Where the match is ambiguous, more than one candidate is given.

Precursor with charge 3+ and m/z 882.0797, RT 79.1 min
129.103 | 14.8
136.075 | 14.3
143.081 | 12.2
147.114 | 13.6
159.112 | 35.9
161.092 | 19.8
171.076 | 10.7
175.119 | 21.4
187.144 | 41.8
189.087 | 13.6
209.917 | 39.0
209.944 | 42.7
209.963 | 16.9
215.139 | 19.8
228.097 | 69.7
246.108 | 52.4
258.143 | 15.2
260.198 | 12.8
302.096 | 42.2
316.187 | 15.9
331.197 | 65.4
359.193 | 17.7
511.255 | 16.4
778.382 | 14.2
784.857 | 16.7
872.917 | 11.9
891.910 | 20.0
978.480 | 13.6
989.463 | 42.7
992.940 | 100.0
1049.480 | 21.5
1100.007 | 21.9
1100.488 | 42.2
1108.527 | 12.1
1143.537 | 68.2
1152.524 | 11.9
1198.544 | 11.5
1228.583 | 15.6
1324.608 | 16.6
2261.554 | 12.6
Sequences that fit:
1) TSGLSTISDTLDETAYGEGKEQADR: 99%
PTMs: none
Error: +0.9 ppm
Intensity explained: 57%
Bond coverage: 11 of 24
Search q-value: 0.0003
Observed mass: 2643.217 Da
Residues the ladder does not order: T1-S2, S8-D9, T10-E13, T14-A15, G17-D24
Labelled peaks:
| m/z | ion |
|---|---|
| 136.075 | imm. Y |
| 161.092 | a2 |
| 171.076 | b2-H2O |
| 175.119 | y1 |
| 187.144 | int. TI-CO |
| 189.087 | b2 |
| 215.139 | int. TI |
| 228.097 | b3-H2O |
| 246.108 | b3 |
| 258.143 | int. KE |
| 331.197 | a4 |
| 359.193 | b4 |
| 891.910 | y16^2 |
| 989.463 | y9 |
| 992.940 | y18^2 |
| 1049.480 | y19^2 |
| 1100.007 | y20^2 |
| 1152.524 | y10 |
| 1228.583 | y23^2 |
| 1324.608 | y12 |

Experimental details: Species sampled: Arabidopsis thaliana. Sample details: strain: Columbia-0; genotype: wild type. enzyme=trypsin. Mass spectrometer Q Exactive HF, fragmentation HCD.